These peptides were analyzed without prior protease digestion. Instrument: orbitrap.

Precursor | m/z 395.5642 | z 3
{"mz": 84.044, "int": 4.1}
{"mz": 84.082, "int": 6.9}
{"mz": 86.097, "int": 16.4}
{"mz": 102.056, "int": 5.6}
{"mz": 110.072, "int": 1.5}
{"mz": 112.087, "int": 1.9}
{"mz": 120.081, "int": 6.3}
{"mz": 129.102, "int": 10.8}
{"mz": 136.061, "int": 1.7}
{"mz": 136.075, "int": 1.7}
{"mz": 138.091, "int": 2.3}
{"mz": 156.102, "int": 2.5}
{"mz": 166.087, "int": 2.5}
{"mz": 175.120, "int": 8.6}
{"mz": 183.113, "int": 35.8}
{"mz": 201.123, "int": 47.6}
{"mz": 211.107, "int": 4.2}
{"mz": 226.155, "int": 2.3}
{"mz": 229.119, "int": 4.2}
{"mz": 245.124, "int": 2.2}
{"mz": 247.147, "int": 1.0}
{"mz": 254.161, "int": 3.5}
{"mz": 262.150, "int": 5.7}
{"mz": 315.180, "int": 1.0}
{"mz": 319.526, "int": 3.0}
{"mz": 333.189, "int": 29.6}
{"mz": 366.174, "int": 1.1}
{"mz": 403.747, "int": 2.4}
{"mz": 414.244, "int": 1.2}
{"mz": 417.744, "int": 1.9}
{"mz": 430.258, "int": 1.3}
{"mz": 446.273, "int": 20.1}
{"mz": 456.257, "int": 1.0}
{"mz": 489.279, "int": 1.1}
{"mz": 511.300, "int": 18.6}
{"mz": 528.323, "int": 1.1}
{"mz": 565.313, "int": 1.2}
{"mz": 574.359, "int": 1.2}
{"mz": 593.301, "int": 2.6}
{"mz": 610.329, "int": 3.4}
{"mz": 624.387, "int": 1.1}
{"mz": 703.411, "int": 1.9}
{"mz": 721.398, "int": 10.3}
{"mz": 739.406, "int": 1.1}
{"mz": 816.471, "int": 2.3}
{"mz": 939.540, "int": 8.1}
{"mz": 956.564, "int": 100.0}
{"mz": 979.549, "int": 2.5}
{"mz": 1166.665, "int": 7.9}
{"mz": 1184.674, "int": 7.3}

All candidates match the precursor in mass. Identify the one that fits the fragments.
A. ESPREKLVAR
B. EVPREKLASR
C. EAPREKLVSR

Answer B: EVPREKLASR. Looking at matched b and y ions, we get 3 for A, 11 for B and 3 for C.

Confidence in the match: 99%
Peak annotations: 84.044 [Imm-E-18] | 84.082 [Imm-K-17] | 86.097 [Imm-L/I] | 102.056 [a1] | 112.087 [Imm-R-17] | 175.120 [y1] | 201.123 [a2] | 211.107 [b2-18] | 229.119 [b2] | 245.124 [y2-17] | 254.161 [internal PR] | 262.150 [y2] | 315.180 [y3-18] | 319.526 [y8^3] | 333.189 [y3] | 414.244 [internal REK] | 417.744 [b7-18^2] | 430.258 [y7^2] | 446.273 [y4] | 511.300 [internal PREK] | 528.323 [y9^2] | 574.359 [y5] | 593.301 [b5-18] | 624.387 [internal PREKL] | 703.411 [y6] | 721.398 [b6-18] | 739.406 [b6] | 939.540 [y8-17] | 956.564 [y8] | 1184.674 [prec]